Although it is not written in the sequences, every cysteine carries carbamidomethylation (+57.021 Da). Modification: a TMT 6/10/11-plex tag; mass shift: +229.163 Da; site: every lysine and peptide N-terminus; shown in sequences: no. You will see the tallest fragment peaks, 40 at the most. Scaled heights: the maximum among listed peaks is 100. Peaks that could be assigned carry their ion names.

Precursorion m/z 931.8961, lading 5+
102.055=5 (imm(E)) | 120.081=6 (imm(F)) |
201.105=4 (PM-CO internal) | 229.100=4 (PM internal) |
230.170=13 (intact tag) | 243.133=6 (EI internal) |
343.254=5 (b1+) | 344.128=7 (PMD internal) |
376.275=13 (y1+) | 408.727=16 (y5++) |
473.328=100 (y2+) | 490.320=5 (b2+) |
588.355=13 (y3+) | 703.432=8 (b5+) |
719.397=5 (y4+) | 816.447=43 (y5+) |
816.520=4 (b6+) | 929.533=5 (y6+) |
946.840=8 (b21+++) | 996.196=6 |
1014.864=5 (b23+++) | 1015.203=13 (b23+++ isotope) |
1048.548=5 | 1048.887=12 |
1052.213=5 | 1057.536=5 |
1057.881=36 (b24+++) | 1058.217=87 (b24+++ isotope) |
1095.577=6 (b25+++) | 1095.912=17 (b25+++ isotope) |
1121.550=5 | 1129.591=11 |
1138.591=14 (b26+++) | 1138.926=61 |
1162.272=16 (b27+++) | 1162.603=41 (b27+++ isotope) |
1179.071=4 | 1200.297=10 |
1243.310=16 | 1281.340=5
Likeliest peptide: IFVGGLNPEATEEKIREYFGEFGEIEAIELPMDPK
Estimated probability: 90%
Modifications: only the fixed ones | Molecular formula: C205[13C]12H335N44[15N]3O63S | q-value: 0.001 | Measured neutral mass: 4654.444 Da

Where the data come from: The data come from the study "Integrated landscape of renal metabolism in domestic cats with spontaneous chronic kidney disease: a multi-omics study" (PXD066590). Organism: Felis catus. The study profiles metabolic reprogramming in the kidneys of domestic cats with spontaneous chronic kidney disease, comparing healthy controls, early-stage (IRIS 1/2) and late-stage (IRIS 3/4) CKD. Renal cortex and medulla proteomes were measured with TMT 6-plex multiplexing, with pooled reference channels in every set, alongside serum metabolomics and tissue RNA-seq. Sample conditions: material: kidney medulla. The peptides come from proteins digested with trypsin. Spectrometer: Orbitrap Fusion Lumos.